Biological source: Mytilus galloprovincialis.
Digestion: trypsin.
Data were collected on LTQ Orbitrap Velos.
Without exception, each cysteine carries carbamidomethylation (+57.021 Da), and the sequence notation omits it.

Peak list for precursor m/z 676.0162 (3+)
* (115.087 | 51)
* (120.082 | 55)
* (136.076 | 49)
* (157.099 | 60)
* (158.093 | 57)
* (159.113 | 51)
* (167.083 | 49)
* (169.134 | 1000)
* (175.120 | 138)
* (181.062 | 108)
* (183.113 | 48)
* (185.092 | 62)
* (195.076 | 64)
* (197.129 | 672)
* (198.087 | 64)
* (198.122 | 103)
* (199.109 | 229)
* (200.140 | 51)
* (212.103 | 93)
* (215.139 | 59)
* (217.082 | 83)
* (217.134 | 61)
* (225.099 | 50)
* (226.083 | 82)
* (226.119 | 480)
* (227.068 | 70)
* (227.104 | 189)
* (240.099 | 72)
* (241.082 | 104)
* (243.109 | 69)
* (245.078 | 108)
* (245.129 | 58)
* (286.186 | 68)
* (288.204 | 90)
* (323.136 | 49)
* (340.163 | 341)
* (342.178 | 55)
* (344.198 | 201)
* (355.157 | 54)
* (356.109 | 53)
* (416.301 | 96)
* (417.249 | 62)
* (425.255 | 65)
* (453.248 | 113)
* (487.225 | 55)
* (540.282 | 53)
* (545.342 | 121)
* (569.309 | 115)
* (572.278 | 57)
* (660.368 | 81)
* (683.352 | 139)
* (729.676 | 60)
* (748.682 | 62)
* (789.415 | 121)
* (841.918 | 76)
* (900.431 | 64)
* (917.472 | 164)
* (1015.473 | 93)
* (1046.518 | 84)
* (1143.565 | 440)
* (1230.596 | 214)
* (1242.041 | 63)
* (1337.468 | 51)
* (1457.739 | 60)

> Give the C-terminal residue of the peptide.
K = lysine.

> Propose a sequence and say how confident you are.
PVFPQNLSPEQEDELRK
Confidence: 0.99
Competing matches: none

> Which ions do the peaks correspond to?
169.134: a(2); 197.129: b(2); 226.119: internal-PQ; 1143.565: y(9); 340.163: internal-PQN; 199.109: internal-PE-CO; 1230.596: y(10); 344.198: b(3); 227.104: internal-PE; 917.472: y(7); 683.352: b(6); 789.415: y(6); 545.342: y(4); 569.309: b(5); 453.248: internal-PQNL; 245.078: internal-ED; 416.301: y(3); 1046.518: y(8); 217.082: internal-ED-CO; 660.368: y(5); 841.918: y(14)²⁺; 227.068: internal-ED-H2O; 243.109: internal-QN; 286.186: y(2)-NH3; 185.092: internal-SP; 217.134: internal-FP-CO; 1457.739: y(12); 157.099: internal-SP-CO; 245.129: internal-FP; 120.082: imm F; 540.282: internal-PQNLS; 200.140: y(3)-NH3²⁺; 167.083: internal-SP-H2O

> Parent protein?
Fructose-bisphosphate aldolase (MGAL_10B028849, A0A8B6BVI8), residues 4 to 20.

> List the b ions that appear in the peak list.
b2, b3, b5 and b6.

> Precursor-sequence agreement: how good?
We calculate m/z 676.0128, so the error is +5.0 ppm.